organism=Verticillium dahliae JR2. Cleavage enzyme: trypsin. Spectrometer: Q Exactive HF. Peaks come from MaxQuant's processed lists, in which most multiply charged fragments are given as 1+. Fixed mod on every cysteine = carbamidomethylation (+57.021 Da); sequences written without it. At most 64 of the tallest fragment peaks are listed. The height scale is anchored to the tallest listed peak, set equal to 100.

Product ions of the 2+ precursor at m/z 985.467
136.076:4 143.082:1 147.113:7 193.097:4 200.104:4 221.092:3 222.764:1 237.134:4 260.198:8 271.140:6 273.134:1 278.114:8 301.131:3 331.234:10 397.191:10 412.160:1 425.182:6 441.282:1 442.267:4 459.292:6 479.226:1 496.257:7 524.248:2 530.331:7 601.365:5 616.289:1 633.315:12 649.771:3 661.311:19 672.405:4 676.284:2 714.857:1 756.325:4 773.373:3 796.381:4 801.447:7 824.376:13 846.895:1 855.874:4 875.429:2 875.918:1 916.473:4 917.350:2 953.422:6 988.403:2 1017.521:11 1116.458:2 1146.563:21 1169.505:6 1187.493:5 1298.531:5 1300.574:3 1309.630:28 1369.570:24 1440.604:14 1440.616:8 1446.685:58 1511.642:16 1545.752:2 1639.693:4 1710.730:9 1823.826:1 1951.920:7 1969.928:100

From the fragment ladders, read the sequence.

Neutral precursor mass: 1968.919 Da, from m/z 985.467 at charge 2+.

y ions in order from the C-terminus, measured from water plus a proton (19.018):
y1 147.113: +128.095 = K
y2 260.198: +113.085 = L/I
y3 331.234: +71.036 = A
y4 459.292: +128.058 = Q
y5 530.331: +71.039 = A
y6 601.365: +71.034 = A
y7 672.405: +71.040 = A
y8 801.447: +129.042 = E
y9 916.473: +115.026 = D
y10 1017.521: +101.048 = T
y11 1146.563: +129.042 = E
y12 1309.630: +163.067 = Y
y13 1446.685: +137.055 = H
y14 1545.752: +99.067 = V
MH+ exceeds the last y ion by 424.17, corresponding to a stretch that the mass alone does not identify

b series read N-terminus first; origin at a proton (1.007):
b2 221.092: +220.085 = perhaps G + Y (order unknown)
b3 278.114: +57.022 = G
b4 425.182: +147.068 = F
b5 524.248: +99.066 = V
b6 661.311: +137.063 = H
b7 824.376: +163.065 = Y
b8 953.422: +129.046 = E
b(n) 1298.531: +345.109 = a stretch that the mass alone does not identify
b(n) 1369.570: +71.039 = A
b(n) 1440.604: +71.034 = A
b(n) 1511.642: +71.038 = A
b(n) 1639.693: +128.051 = Q
b(n) 1710.730: +71.037 = A
b(n) 1823.826: +113.096 = L/I
Step from the final b ion to the whole peptide (MH+ - H2O): 128.09 = K

Result: {220.085}GFVHYETDEAAAQALK, incomplete where a mass is shown. L stands for leucine or isoleucine, which have the same mass.

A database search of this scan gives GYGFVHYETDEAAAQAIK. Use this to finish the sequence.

GY accounts for the 220.085 gap (calc. 220.085).
Its calculated mass is 1968.922 Da, and the precursor gives 1968.919.

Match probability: 99%
Matched peaks: 147.113 (y1), 260.198 (y2), 331.234 (y3), 459.292 (y4), 530.331 (y5), 601.365 (y6), 672.405 (y7), 801.447 (y8), 916.473 (y9), 1017.521 (y10), 1146.563 (y11), 1309.630 (y12), 1446.685 (y13), 1545.752 (y14), 773.373 (y14++), 875.429 (y16++), 221.092 (b2), 278.114 (b3), 425.182 (b4), 524.248 (b5), 661.311 (b6), 824.376 (b7), 953.422 (b8), 1298.531 (b11), 649.771 (b11++), 1369.570 (b12), 1440.604 (b13), 1511.642 (b14), 756.325 (b14++), 1639.693 (b15), 1710.730 (b16), 855.874 (b16++), 1823.826 (b17), 441.282 (y4-H2O), 442.267 (y4-NH3), 676.284 (b12-H2O++), 193.097 (a2), 496.257 (a5), 633.315 (a6), 796.381 (a7), 1969.928 (parent), 143.082 (internal AA), 200.104 (internal AQ), 237.134 (internal VH), 271.140 (internal AAQ), 273.134 (internal HY-CO), 301.131 (internal HY), 136.076 (imm(Y))